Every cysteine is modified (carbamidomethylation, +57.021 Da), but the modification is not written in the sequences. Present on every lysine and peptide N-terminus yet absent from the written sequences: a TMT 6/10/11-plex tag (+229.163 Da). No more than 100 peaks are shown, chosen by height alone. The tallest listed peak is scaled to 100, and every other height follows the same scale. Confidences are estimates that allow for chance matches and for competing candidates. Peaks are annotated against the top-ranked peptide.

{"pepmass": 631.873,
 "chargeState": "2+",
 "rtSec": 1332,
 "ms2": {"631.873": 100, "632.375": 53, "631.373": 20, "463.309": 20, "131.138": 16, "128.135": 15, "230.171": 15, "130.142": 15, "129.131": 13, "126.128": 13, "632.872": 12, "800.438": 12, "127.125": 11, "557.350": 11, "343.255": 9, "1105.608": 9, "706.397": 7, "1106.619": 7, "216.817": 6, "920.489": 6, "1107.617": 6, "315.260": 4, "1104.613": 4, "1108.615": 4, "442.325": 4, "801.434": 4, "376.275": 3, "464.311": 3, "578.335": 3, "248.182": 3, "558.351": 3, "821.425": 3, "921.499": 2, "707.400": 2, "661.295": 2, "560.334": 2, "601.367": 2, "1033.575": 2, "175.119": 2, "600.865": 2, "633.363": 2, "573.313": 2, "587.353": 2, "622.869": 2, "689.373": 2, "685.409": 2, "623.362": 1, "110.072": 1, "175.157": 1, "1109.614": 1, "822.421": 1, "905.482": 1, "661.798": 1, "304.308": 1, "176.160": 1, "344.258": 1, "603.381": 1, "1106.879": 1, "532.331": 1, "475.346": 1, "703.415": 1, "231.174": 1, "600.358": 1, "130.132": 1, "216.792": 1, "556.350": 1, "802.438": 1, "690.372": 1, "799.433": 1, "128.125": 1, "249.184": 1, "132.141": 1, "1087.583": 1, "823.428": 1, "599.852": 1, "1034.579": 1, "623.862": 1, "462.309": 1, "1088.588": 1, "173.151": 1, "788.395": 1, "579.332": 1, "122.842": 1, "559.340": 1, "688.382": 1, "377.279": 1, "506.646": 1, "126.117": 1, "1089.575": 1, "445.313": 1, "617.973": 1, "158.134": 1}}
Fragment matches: 376.275 (y1 +K), 463.309 (y2 +S), 578.335 (y3 +D), 706.397 (y4 +Q), 821.425 (y5 +D), 920.489 (y6 +V), 343.255 (b1 +L), 442.325 (b2 +V), 557.350 (b3 +D), 685.409 (b4 +Q), 800.438 (b5 +D), 688.382 (y4-H2O), 689.373 (y4-NH3), 315.260 (a1), 622.869 (prec-H2O++), 623.362 (prec-NH3++), 631.873 (prec++), 230.171 (whole tag), 126.117 (reporter ion), 126.128 (reporter ion), 127.125 (reporter ion), 128.125 (reporter ion), 128.135 (reporter ion), 129.131 (reporter ion), 130.132 (reporter ion), 130.142 (reporter ion), 131.138 (reporter ion), 132.141 (reporter ion isotope), 231.174 (whole tag isotope), 344.258 (b1 isotope), 377.279 (y1 isotope), 464.311 (y2 isotope), 558.351 (b3 isotope), 623.862 (prec-NH3++ isotope), 632.375 (prec++ isotope), 632.872 (prec++ 2nd isotope), 690.372 (y4-NH3 isotope), 707.400 (y4 isotope), 801.434 (b5 isotope), 802.438 (b5 2nd isotope), 921.499 (y6 isotope)
Ranking: {"LVDQDSK": "possible, 60%", "VLDQDSK": "unlikely, 10%"}
Neutral mass: 1261.731 Da

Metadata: Species: Rattus norvegicus. Experimental condition: material: adenohypophysis; multiplexed conditions: negative control and GnRH (gonadorelin) treated. Protease: trypsin. Mass spectrometer Q Exactive HF, fragmentation HCD.